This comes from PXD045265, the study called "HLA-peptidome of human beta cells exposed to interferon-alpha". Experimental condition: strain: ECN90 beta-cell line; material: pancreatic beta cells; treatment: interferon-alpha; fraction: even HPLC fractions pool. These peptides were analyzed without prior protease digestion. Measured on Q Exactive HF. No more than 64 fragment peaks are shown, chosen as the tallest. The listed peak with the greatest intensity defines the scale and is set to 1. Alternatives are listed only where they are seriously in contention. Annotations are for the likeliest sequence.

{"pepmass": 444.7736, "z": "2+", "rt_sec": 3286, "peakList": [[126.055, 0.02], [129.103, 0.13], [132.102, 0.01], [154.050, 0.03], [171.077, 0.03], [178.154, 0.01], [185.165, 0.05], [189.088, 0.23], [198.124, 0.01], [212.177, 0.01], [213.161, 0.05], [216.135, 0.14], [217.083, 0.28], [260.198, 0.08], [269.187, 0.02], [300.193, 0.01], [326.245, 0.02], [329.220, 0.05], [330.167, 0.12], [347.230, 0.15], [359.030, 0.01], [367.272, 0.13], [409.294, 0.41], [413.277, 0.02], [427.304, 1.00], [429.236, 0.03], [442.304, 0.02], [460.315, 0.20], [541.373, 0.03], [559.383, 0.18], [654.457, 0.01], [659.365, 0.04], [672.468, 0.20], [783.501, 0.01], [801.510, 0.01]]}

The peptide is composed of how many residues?
The peptide is 8 residues long.

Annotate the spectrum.
132.102 [y1 +I], 260.198 [y2 +K], 347.230 [y3 +S], 460.315 [y4 +I], 559.383 [y5 +V], 672.468 [y6 +L], 801.510 [y7 +E], 217.083 [b2 +SE], 330.167 [b3 +L], 429.236 [b4 +V], 329.220 [y3-18], 442.304 [y4-18], 541.373 [y5-18], 654.457 [y6-18], 783.501 [y7-18], 189.088 [a2], 185.165 [LV-28 internal], 198.124 [SK-18 internal], 213.161 [LV internal], 216.135 [SK internal], 300.193 [VIS internal], 326.245 [LVI internal], 413.277 [LVIS internal]

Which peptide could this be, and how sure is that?
SELVISKI
P(correct): 0.99